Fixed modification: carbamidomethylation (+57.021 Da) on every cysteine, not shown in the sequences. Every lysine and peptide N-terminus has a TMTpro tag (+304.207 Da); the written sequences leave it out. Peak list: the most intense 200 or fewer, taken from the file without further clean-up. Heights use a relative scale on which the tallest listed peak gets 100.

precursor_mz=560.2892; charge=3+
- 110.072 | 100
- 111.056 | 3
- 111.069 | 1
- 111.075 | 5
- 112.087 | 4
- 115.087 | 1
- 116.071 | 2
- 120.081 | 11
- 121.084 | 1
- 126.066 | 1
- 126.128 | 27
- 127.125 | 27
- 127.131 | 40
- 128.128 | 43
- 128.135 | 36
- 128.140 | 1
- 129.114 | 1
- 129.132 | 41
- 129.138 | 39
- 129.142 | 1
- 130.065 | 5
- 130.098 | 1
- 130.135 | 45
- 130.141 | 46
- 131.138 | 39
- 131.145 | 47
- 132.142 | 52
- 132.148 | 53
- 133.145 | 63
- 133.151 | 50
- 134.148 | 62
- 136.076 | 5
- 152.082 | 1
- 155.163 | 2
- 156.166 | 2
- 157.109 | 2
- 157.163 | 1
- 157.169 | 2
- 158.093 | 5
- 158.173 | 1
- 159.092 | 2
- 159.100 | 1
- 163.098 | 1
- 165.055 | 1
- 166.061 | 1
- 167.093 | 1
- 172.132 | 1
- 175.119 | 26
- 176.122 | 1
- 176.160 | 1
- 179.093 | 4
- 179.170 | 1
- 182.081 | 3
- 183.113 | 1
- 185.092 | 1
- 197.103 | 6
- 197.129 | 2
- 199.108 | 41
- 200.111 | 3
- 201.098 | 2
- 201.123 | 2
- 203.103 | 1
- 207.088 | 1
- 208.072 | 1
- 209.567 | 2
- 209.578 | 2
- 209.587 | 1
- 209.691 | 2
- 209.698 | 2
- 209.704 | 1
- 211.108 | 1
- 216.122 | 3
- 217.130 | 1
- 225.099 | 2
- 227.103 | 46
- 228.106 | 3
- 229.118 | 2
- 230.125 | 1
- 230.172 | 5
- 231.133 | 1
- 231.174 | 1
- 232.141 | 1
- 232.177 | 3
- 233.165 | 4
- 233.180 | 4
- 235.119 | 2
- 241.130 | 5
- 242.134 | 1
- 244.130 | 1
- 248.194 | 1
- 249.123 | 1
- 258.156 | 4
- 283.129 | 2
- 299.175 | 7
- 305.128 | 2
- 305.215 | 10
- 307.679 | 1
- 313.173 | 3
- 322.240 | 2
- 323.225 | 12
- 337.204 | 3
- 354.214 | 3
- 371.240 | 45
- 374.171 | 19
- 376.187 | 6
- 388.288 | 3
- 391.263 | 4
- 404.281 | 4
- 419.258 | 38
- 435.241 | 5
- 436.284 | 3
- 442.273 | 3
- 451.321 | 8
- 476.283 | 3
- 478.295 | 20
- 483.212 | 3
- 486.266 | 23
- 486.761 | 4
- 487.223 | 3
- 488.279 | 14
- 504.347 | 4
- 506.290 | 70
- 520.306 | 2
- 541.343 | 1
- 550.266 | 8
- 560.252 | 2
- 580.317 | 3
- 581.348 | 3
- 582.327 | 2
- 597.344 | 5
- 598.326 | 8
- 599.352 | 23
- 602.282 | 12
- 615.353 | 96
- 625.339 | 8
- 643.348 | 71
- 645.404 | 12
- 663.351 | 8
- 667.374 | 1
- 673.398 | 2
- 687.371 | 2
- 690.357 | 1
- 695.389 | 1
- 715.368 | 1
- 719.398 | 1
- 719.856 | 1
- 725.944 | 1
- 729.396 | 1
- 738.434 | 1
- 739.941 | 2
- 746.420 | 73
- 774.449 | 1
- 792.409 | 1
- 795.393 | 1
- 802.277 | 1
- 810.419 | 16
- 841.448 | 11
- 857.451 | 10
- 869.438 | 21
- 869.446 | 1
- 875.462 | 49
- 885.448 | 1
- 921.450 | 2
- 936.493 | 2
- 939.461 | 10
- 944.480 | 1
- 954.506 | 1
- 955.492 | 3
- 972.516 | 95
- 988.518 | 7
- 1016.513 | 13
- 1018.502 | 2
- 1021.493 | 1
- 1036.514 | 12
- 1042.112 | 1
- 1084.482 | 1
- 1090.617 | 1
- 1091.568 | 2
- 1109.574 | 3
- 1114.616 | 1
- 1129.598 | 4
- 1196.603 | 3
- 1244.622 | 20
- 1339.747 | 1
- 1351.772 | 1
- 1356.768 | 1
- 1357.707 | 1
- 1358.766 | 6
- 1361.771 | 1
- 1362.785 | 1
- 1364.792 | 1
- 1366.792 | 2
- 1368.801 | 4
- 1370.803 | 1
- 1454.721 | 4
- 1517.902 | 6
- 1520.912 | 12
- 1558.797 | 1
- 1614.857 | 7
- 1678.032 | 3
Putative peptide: NSHPEFIDIM[+15.9949]R (very strong)
Modifications: oxidation on M10 | Calculated monoisotopic mass: 1677.8469 Da | Cleavages seen: 10 of 10 | Residues the ladder does not order: none
Fragment assignments: 110.072 H immonium; 111.075 H immonium M+1; 112.087 R-17 immonium; 120.081 F immonium; 121.084 F immonium M+1; 126.128 reporter ion; 127.125 reporter ion; 127.131 reporter ion; 128.128 reporter ion; 128.135 reporter ion; 128.140 reporter ion; 129.114 R immonium; 129.132 reporter ion; 129.138 reporter ion; 129.142 reporter ion; 130.135 reporter ion; 130.141 reporter ion; 131.138 reporter ion; 131.145 reporter ion; 132.142 reporter ion; 132.148 reporter ion; 133.145 reporter ion; 133.151 reporter ion; 134.148 reporter ion; 157.109 y1-18; 158.093 y1-17; 175.119 y1; 176.122 y1 M+1; 197.103 int SH-28; 199.108 int PE-28; 200.111 int PE-28 M+1; 201.123 int ID-28; 207.088 int SH-18; 225.099 int SH; 227.103 int PE; 228.106 int PE M+1; 229.118 int ID; 235.119 int HP; 258.156 y2-64; 305.128 y2-17; 305.215 tag ion; 313.173 b3-18^2+; 371.240 y3-64; 374.171 int PEF; 376.187 int FID; 391.263 a1; 419.258 b1; 435.241 y3; 478.295 a2; 486.266 y4-64; 488.279 b2-18; 506.290 b2; 550.266 y4; 599.352 y5-64; 602.282 int PEFID; 615.353 a3; 625.339 b3-18; 643.348 b3; 663.351 y5; 715.368 int PEFIDI; 746.420 y6-64; 792.409 y6-18; 810.419 y6; 841.448 a5; 869.438 b5; 875.462 y7-64; 921.450 y7-18; 939.461 y7; 972.516 y8-64; 988.518 a6; 1016.513 b6; 1018.502 y8-18; 1036.514 y8; 1109.574 y9-64; 1129.598 b7; 1196.603 y10-64; 1244.622 b8; 1357.707 b9

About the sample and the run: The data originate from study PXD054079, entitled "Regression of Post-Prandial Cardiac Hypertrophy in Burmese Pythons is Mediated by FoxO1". This sample is of Python bivittatus origin. The proteins underwent trypsin digestion. Which instrument? Q Exactive HF-X. Note that fragments of known charge are reported as if singly charged.